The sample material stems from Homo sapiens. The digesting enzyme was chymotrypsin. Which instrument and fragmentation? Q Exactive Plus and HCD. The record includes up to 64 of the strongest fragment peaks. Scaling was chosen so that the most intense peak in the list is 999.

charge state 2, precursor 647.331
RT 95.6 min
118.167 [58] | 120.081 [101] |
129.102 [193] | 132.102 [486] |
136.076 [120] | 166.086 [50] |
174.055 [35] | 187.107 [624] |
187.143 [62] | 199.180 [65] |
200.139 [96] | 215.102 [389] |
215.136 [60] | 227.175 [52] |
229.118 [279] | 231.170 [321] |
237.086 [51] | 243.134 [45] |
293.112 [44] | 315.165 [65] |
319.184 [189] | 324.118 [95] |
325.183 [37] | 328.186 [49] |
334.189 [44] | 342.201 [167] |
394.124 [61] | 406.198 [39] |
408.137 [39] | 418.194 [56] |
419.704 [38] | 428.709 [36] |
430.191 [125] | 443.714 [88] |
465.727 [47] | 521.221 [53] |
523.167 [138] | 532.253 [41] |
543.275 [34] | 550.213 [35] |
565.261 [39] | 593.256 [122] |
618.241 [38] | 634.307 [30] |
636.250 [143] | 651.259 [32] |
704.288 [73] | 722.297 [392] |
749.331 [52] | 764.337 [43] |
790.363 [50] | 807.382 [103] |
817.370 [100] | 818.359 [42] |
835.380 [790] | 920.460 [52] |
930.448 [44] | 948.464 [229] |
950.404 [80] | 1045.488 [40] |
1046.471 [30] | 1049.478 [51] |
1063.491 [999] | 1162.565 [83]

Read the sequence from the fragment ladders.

Precursor neutral mass is 1292.647 Da (m/z 647.331, charge state 2+).

The b ions, taken from the N-terminus, build up from a proton (1.007):
b2 200.139: +199.132 = maybe A + K; order not shown
b3 315.165: +115.026 = D
b4 430.191: +115.026 = D
b5 593.256: +163.065 = Y
b6 722.297: +129.041 = E
b7 835.380: +113.083 = L/I
b8 948.464: +113.084 = L/I
b9 1063.491: +115.027 = D
b10 1162.565: +99.074 = V
Subtracting water and the last b ion from MH+: 113.08 = L/I

These steps get as far as {199.132}DDYELLDVL, leaving the gaps open. L stands for leucine or isoleucine, which have the same mass.

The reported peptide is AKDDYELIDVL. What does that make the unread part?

AK accounts for the 199.132 gap (calc. 199.132).
The peptide's calculated mass is 1292.650 Da.

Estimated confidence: secure
Peak assignments: {"y(1)": 132.102, "y(2)": 231.170, "b(2)": 200.139, "b(3)": 315.165, "b(4)": 430.191, "b(5)": 593.256, "b(6)": 722.297, "b(7)": 835.380, "b(7)(2+)": 418.194, "b(8)": 948.464, "b(9)": 1063.491, "b(9)(2+)": 532.253, "b(10)": 1162.565, "y(3)-H2O": 328.186, "b(6)-H2O": 704.288, "b(7)-H2O": 817.370, "b(7)-NH3": 818.359, "b(8)-H2O": 930.448, "b(8)-H2O(2+)": 465.727, "b(9)-H2O": 1045.488, "b(9)-NH3": 1046.471, "a(5)": 565.261, "a(7)": 807.382, "DV-CO internal": 187.107, "LI-CO internal": 199.180, "DV internal": 215.102, "LI internal": 227.175, "ID internal": 229.118, "EL internal": 243.134, "YE internal": 293.112, "LID internal": 342.201, "DDY internal": 394.124, "YEL internal": 406.198, "DYE internal": 408.137, "DYEL internal": 521.221, "DDYE internal": 523.167, "Imm-Y": 136.076}